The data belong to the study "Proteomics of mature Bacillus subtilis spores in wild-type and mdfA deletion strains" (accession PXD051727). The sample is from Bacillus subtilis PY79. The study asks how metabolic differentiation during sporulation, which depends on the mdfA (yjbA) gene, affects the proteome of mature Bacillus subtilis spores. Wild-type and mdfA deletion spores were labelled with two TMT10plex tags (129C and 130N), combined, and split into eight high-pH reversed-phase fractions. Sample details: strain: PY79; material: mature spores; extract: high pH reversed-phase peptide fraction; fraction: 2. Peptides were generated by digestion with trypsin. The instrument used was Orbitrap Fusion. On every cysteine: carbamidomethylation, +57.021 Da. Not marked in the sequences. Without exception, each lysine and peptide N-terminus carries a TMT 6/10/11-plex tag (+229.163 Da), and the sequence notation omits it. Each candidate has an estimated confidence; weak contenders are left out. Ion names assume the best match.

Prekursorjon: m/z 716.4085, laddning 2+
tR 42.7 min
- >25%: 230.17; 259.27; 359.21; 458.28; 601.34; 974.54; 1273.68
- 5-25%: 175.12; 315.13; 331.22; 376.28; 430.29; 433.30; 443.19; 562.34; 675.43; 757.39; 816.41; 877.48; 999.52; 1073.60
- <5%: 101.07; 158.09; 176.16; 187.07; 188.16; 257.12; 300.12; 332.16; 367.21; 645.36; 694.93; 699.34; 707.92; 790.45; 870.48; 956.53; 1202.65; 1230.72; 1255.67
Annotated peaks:
376.28  y1 +K
433.30  y2 +G
562.34  y3 +E
675.43  y4 +I
790.45  y5 +D
877.48  y6 +S
974.54  y7 +P
1073.60  y8 +V
359.21  b1 +E
458.28  b2 +V
757.39  b5 +PSD
870.48  b6 +I
999.52  b7 +E
956.53  y7-H2O
331.22  a1
430.29  a2
187.07  int(EG)
300.12  int(PSD)
230.17  intact tag
Best candidate: EVPSDIEGK, very strong
Modified residues: only the fixed ones
Theoretical neutral mass: 1430.8023 Da
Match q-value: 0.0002
From protein: Putative aldehyde dehydrogenase AldY (aldY, P94358)
Protein positions: 127-135
Neutral mass: 1430.802 Da
Order taken from the database: none